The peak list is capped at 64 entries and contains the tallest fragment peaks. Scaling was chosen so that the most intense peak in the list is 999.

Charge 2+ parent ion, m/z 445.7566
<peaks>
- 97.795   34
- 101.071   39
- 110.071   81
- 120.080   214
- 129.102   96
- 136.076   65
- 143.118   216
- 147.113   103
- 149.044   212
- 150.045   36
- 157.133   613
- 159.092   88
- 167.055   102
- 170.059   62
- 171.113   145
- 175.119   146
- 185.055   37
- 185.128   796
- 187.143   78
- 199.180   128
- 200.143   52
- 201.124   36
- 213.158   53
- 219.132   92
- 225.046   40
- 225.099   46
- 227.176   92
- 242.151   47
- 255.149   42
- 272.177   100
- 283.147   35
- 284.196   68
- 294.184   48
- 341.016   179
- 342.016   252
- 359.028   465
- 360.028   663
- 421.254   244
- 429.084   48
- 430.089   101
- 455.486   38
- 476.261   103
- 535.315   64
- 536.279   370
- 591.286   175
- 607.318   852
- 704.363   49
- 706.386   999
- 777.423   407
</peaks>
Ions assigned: 175.12 (y1 +R); 421.25 (y3 +FV); 536.28 (y4 +D); 607.32 (y5 +A); 706.39 (y6 +V); 777.42 (y7 +A); 185.13 (b2 +LA); 284.20 (b3 +V); 157.13 (a2); 143.12 (internal AV-CO); 171.11 (internal AV); 242.15 (internal AVA); 120.08 (Imm-F)
Sequence: LAVADFVR
Match probability: 99%
Modified residues: none
Monoisotopic mass: 889.5022 Da
Explained intensity: 57%

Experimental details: Species: Cricetulus griseus. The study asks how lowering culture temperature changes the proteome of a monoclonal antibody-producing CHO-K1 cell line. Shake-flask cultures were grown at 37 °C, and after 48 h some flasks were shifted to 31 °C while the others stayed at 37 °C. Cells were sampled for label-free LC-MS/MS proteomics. Conditions of this sample: strain: CHO-K1 (monoclonal antibody producing); material: cells; medium: SFM-II; treatment: 37 °C (no shift). Peptides were generated by digestion with trypsin. Spectra were recorded on Orbitrap Eclipse using HCD fragmentation.